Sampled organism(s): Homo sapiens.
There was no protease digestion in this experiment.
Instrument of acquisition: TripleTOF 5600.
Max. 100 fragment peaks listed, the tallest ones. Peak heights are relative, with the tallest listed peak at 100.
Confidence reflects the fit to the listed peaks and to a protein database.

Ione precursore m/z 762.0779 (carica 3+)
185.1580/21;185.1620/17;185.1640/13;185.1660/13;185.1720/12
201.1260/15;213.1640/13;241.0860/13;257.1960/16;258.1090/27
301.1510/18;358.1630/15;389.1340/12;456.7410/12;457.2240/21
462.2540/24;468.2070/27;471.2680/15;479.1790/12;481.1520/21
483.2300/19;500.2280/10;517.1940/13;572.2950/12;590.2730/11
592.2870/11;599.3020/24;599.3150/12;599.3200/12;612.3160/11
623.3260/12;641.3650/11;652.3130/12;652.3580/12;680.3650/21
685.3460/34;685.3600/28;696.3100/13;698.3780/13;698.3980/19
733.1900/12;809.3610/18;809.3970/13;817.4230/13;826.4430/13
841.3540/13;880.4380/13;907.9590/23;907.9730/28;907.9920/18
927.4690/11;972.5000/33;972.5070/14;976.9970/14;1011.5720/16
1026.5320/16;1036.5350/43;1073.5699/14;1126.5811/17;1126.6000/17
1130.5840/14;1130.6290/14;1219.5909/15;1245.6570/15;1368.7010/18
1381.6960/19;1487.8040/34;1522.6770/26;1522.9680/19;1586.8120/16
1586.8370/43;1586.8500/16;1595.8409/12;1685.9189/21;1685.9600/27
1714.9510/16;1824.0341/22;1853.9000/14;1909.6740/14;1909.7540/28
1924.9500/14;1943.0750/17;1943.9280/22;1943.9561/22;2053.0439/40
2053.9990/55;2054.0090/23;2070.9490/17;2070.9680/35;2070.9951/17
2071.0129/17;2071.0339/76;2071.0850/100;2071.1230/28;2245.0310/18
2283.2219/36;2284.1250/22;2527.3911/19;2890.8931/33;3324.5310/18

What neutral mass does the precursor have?
With 1.00728 as the proton mass, (m/z − 1.00728) × 3 = 2283.212 Da.

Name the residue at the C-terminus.
T (threonine).

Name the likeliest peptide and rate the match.
VIQEEVVEIDGKQVQQKDVT, probability 99%

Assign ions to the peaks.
{"462.2540": "y4", "817.4230": "y7 +VQQ", "1073.5699": "y9 +KQ", "1130.6290": "y10 +G", "1245.6570": "y11 +D", "623.3260": "y11²⁺", "1487.8040": "y13 +EI", "1586.8370": "y14 +V", "1685.9189": "y15 +V", "907.9730": "y16²⁺ +E", "1943.9561": "y17 +E", "972.5000": "y17²⁺", "1036.5350": "y18²⁺ +Q", "213.1640": "b2 +VI", "599.3020": "b5 +QEE", "698.3780": "b6 +V", "201.1260": "y2-H2O", "572.2950": "y5-H2O", "927.4690": "y8-H2O", "2054.0090": "y18-H2O", "680.3650": "b6-H2O", "185.1640": "a2", "301.1510": "internal-DGK", "358.1630": "internal-EEV", "457.2240": "internal-EEVV", "500.2280": "internal-IQEE"}

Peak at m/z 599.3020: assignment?
It is b5 at m/z 599.3020: the first 5 residues (VIQEE), charge 1+.

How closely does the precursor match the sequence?
By calculation the m/z is 762.0725, which means an error of +7.0 ppm.

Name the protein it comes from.
Glycoprotein integral membrane protein 1 (GINM1, Q9NU53), residues 131 to 150.